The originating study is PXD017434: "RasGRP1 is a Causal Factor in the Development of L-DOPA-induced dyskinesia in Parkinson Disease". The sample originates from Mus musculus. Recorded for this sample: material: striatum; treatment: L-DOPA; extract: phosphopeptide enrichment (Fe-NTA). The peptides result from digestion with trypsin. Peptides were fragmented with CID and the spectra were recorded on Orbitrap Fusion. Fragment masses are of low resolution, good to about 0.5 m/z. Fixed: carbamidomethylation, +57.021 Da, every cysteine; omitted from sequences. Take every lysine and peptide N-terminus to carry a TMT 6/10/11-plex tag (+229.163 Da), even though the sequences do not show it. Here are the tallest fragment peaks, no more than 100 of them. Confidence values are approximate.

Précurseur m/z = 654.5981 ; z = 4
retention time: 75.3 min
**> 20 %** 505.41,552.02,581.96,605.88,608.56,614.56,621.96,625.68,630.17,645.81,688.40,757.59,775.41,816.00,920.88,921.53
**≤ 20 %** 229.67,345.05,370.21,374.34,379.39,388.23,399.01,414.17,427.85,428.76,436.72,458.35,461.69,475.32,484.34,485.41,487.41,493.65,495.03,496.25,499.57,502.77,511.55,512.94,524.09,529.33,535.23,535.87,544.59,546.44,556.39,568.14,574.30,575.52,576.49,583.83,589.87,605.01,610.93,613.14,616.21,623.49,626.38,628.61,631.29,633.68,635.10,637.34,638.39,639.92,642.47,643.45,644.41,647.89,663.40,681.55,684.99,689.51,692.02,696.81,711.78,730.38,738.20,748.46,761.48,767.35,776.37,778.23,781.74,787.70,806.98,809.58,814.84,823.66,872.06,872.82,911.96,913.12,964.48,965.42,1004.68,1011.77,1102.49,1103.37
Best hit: ASSVNSPLGNKPQTLS(+79.97)PSHR - fairly high, 95%
Elemental formula: C103[13C]8H186N31[15N]2O37P
Calculated monoisotopic mass: 2614.3634 Da
Error: -0.0 ppm
Explained intensity: 49%
Cleavages seen: 12 of 19
Precursor neutral mass: 2614.363 Da
Residues the ladder does not order: A1-S2, P7-L8, P12-T14, P17-R20
Fragment ions: 370.21 b2-H2O+, 388.23 b2+, 475.32 b3+, 496.25 y4+, 502.77 y9-H3PO4++, 544.59 y12+++, 552.02 y9++, 574.30 b4+, 614.56 y14+++, 630.17 precursor-H3PO4++++, 643.45 y15+++, 663.40 y5+, 681.55 y10-H3PO4++ or y16+++, 688.40 b5+, 689.51 b5+ M+1, 730.38 y10++, 748.46 b11-H2O++, 757.59 b11++, 775.41 b6+, 776.37 y6+, 787.70 y11++, 816.00 y12++, 872.06 y14-H3PO4++, 920.88 y14++ or b14++, 964.48 y15++, 1011.77 b16-H3PO4++, 1102.49 y9+, 1103.37 y9+ M+1